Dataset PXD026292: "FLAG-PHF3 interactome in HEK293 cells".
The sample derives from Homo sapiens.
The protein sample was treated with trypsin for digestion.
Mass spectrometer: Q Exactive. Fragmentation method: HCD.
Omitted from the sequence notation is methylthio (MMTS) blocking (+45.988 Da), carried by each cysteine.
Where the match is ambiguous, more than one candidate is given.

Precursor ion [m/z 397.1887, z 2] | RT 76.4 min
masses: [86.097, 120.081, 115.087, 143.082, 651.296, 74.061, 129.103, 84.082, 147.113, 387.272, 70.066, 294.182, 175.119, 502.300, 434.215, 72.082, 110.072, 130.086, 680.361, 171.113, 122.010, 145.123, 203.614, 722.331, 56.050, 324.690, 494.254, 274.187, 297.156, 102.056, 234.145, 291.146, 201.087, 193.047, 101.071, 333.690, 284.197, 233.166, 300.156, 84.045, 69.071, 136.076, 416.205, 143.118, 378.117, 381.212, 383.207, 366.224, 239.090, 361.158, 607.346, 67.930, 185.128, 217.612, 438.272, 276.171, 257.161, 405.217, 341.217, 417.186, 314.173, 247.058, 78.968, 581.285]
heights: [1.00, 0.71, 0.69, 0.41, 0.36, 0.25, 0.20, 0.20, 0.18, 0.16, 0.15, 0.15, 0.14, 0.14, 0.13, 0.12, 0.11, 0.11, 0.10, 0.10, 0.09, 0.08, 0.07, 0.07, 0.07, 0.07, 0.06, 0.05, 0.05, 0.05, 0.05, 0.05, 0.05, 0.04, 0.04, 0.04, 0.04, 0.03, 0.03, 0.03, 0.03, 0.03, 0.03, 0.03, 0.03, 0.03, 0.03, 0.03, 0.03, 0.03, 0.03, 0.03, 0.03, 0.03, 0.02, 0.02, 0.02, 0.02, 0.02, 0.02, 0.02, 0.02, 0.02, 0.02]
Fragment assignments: 175.12 y1 +R; 274.19 y2 +V; 387.27 y3 +L; 502.30 y4 +D; 651.30 y5 +C; 722.33 y6 +A; 143.08 b2 +AA; 257.16 y2-17; 115.09 a2; 378.12 int. CDL; 72.08 V immonium; 86.10 L/I immonium
Candidates: {"AACDLVR": "near certain, 99%"}
Elemental formula: C31H56N10O10S2
Bond coverage: 6 of 6
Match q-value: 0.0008
Protein: Exportin-2 (CSE1L, P55060)
Location: 385-391
Taxon: Homo sapiens
Neutral mass: 792.363 Da
Residues whose order the peaks leave open: none